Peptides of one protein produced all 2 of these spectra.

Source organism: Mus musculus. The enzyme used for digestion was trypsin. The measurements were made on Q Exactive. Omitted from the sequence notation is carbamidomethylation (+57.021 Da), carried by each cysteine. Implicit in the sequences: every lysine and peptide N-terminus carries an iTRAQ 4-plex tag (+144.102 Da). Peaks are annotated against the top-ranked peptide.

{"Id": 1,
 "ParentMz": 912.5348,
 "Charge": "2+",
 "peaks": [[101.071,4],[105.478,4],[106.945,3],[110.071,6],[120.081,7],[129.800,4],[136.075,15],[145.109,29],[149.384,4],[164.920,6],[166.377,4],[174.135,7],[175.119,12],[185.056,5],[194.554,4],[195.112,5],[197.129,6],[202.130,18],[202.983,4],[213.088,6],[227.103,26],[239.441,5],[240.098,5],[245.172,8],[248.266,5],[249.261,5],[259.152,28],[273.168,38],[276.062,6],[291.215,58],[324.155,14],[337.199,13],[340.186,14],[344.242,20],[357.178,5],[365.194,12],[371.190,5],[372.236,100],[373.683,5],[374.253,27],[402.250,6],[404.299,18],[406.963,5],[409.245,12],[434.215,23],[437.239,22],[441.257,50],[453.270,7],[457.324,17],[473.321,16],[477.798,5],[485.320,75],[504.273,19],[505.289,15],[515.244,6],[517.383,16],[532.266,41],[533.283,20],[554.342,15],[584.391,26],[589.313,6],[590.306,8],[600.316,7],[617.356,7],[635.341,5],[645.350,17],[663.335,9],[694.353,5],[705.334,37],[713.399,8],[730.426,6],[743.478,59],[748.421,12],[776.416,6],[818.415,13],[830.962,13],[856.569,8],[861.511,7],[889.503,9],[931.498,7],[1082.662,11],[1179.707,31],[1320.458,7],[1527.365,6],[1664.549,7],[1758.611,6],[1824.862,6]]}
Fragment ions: imm(Q) at 101.071; tag ion at 145.109; a1 at 245.172; b1 at 273.168; y1 at 291.215; int PPE at 324.155; int PEL at 340.186; a2 at 344.242; b2 at 372.236; y2 at 404.299; int IPPE at 437.239; int LPEL at 453.270; a3 at 504.273; b3-NH3 at 515.244; y3 at 517.383; b3 at 532.266; a4 at 617.356; b4 at 645.350; int PPELPE at 663.335; y5 at 743.478; y6 at 856.569; y8 at 1082.662; y9 at 1179.707
Candidate: QVCIPPELPELLK
Probability correct: 99%
Next best: none close

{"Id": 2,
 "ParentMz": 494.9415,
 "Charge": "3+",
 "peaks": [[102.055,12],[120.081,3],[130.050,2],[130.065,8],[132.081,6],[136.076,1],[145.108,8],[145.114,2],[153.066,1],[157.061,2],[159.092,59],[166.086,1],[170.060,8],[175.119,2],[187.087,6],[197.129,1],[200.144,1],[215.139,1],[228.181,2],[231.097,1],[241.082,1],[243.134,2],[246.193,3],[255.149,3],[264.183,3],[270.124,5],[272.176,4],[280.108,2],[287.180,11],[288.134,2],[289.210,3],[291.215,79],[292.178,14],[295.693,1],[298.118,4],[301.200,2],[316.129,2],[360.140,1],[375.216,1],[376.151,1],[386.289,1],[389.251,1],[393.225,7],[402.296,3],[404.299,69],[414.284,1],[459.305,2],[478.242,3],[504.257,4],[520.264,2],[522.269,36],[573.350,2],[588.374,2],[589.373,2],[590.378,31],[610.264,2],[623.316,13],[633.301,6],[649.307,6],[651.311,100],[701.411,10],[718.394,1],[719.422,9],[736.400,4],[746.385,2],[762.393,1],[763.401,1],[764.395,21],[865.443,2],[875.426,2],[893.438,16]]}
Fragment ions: imm(E) at 102.055; imm(F) at 120.081; tag ion at 145.108; imm(W) at 159.092; int EI-CO at 215.139; int TE at 231.097; int EI at 243.134; a1 at 264.183; y3-NH3++ at 287.180; int EW-CO at 288.134; y1 at 291.215; b1 at 292.178; y3++ at 295.693; int EW-H2O at 298.118; int EW at 316.129; int TEE at 360.140; b2-H2O at 375.216; y2-H2O at 386.289; b2 at 393.225; y2 at 404.299; b3-H2O at 504.257; b3 at 522.269; y3-NH3 at 573.350; y3 at 590.378; a4 at 623.316; b4-H2O at 633.301; b4 at 651.311; y4-H2O at 701.411; y4 at 719.422; a5 at 736.400; b5-H2O at 746.385; b5 at 764.395; a6 at 865.443; b6-H2O at 875.426; b6 at 893.438
Candidate: FTEEIEWLK
Probability correct: 99%
Next best: none close

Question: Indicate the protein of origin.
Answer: Ropporin-1 (Ropn1, Q9ESG2).

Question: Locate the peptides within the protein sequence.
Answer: QVCIPPELPELLK (7-19), FTEEIEWLK (113-121).

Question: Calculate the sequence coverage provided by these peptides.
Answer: The protein has 212 residues and they cover 22 of them (10%).